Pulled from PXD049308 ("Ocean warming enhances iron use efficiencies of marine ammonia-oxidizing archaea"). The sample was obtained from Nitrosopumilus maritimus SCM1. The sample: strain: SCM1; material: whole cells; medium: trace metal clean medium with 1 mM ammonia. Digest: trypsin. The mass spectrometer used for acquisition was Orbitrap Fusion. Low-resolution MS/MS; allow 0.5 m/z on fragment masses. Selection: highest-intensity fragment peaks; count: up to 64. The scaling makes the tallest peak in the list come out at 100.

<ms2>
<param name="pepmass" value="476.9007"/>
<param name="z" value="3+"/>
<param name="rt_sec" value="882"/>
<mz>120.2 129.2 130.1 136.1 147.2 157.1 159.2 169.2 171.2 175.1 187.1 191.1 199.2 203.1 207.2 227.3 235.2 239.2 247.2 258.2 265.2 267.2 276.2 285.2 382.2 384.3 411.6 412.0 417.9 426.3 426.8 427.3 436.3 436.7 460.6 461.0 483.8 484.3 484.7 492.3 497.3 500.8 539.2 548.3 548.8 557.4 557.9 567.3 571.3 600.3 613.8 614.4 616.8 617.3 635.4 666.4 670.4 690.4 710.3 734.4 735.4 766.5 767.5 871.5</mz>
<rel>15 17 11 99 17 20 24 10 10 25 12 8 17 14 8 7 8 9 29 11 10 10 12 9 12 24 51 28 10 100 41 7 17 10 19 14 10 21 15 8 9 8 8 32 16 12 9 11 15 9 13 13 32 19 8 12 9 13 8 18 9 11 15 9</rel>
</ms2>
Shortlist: {"SDLLEHSEIEEK": "near certain"}
Modifications: none
Formula: C60H97N15O25
Calculated mass: 1427.6780 Da
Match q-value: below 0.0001
Protein match: GTPase HflX (hflX, A9A623)
Residues: 306-317
Organism: Nitrosopumilus maritimus
Labelled peaks: y1 at 147.2, a2 at 175.1, b2 at 203.1, y2 at 276.2, y7++ at 436.3, y8++ at 500.8, y9-H2O++ at 548.3, y9++ at 557.4, y10++ at 613.8, y6 at 734.4, y6 iso1 at 735.4, y7 at 871.5